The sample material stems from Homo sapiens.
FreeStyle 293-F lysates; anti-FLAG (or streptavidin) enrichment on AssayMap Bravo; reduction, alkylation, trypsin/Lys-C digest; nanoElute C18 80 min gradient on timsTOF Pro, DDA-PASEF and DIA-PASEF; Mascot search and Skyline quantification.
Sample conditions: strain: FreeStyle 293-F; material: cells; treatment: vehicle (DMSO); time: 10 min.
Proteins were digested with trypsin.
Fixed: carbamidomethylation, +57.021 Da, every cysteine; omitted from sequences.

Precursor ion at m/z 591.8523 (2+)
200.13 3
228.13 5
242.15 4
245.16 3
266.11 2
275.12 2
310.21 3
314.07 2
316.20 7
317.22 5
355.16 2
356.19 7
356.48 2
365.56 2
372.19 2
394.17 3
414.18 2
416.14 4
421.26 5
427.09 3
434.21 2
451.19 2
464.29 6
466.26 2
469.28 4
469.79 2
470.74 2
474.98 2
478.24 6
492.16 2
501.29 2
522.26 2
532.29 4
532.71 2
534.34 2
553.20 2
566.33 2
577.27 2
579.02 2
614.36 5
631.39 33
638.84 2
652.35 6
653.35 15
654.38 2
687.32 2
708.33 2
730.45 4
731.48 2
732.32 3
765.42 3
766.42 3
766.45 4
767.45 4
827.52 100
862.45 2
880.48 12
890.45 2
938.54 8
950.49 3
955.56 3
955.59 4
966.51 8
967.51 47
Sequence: GGLQPVPIVFR (99%)
Theoretical neutral mass: 1181.6921 Da; Error: -1.7 ppm; Bond coverage: 6 of 10; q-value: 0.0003; Protein match: Pyruvate dehydrogenase E1 component subunit beta, mitochondrial (PDHB, P11177); Organism: Homo sapiens; Precursor neutral mass: 1181.690 Da; Peptide ends: one end was not made by the enzyme; Order not shown by the fragments: G1-L3, V9-R11
Peak labels:
b3	228.13
internal-LQ	242.15
internal-VPI	310.21
y5++	316.20
b4	356.19
y3	421.26
y4	534.34
y5-NH3	614.36
y5	631.39
y6	730.45
y7	827.52
y8-NH3	938.54
y8	955.56